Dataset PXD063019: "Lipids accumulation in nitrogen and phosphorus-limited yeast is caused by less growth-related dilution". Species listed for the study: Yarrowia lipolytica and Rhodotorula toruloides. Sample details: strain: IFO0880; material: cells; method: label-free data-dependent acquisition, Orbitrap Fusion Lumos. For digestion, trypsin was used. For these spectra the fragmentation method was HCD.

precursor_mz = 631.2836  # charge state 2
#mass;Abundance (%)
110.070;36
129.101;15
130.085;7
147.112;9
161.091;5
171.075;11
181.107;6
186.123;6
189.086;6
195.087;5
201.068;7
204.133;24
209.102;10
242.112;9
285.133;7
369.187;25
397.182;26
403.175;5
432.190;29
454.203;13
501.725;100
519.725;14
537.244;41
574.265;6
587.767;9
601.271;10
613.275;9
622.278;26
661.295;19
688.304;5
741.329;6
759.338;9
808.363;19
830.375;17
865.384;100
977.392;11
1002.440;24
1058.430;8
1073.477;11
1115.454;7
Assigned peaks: 147.112 (y1 +K), 204.133 (y2 +G), 432.190 (y3 +C[Nethylmaleimide]), 574.265 (y5 +AA), 661.295 (y6 +S), 808.363 (y7 +F), 865.384 (y8 +G), 1002.440 (y9 +H), 501.725 (y9(2+)), 1073.477 (y10 +A), 537.244 (y10(2+)), 587.767 (y11(2+) +T), 189.086 (b2 +ST), 397.182 (b4 +AH), 454.203 (b5 +G), 601.271 (b6 +F), 688.304 (b7 +S), 759.338 (b8 +A), 830.375 (b9 +A), 1058.430 (b10 +C[Nethylmaleimide]), 1115.454 (b11 +G), 129.101 (y1-H2O), 130.085 (y1-NH3), 186.123 (y2-H2O), 171.075 (b2-H2O), 242.112 (b3-H2O), 741.329 (b8-H2O), 161.091 (a2), 369.187 (a4), 622.278 (precursor-H2O(2+)), 181.107 (int. AH-CO), 195.087 (int. HG), 209.102 (int. AH), 110.070 (Imm-H)
Peptide call: STAHGFSAAC[Nethylmaleimide]GK
Estimated confidence: 99%
Could also be: nothing close
Modifications: N-ethylmaleimide on C10 | Calculated monoisotopic mass: 1260.5557 Da | Intensity explained: 93% | Cleavages seen: 11 of 11 | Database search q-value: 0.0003 | Residues the ladder does not order: none